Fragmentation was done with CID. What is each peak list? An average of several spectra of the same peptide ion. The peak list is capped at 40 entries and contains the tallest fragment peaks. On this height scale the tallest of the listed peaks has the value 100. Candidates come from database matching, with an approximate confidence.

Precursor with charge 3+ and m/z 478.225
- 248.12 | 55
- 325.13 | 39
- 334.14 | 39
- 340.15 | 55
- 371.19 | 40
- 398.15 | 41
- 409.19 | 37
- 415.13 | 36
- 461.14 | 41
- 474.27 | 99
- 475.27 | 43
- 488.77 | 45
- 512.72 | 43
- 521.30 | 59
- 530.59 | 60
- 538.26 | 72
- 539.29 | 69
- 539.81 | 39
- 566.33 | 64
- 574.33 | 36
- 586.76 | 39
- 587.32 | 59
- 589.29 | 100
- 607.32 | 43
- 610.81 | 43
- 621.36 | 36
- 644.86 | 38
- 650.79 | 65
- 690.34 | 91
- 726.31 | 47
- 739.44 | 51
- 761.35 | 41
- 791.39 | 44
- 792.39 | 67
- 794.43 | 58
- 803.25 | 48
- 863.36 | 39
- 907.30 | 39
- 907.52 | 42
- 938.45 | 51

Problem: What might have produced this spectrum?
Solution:
* NQDHFTTDWIR (confidence 99%)

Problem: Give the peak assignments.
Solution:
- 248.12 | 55 ?
- 325.13 | 39 ?
- 334.14 | 39 ?
- 340.15 | 55 ?
- 371.19 | 40 ?
- 398.15 | 41 ?
- 409.19 | 37 ?
- 415.13 | 36 ?
- 461.14 | 41 ?
- 474.27 | 99 y3
- 475.27 | 43 y3+i
- 488.77 | 45 ?
- 512.72 | 43 ?
- 521.30 | 59 ?
- 530.59 | 60 ?
- 538.26 | 72 y8²⁺
- 539.29 | 69 ?
- 539.81 | 39 ?
- 566.33 | 64 ?
- 574.33 | 36 ?
- 586.76 | 39 y9-H2O²⁺
- 587.32 | 59 ?
- 589.29 | 100 y4
- 607.32 | 43 ?
- 610.81 | 43 ?
- 621.36 | 36 ?
- 644.86 | 38 ?
- 650.79 | 65 y10-H2O²⁺
- 690.34 | 91 y5
- 726.31 | 47 ?
- 739.44 | 51 ?
- 761.35 | 41 ?
- 791.39 | 44 y6
- 792.39 | 67 ?
- 794.43 | 58 ?
- 803.25 | 48 ?
- 863.36 | 39 ?
- 907.30 | 39 ?
- 907.52 | 42 ?
- 938.45 | 51 y7

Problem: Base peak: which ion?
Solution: What appears at m/z 589.29 is y4, namely the last 4 residues (DWIR), charge 1+.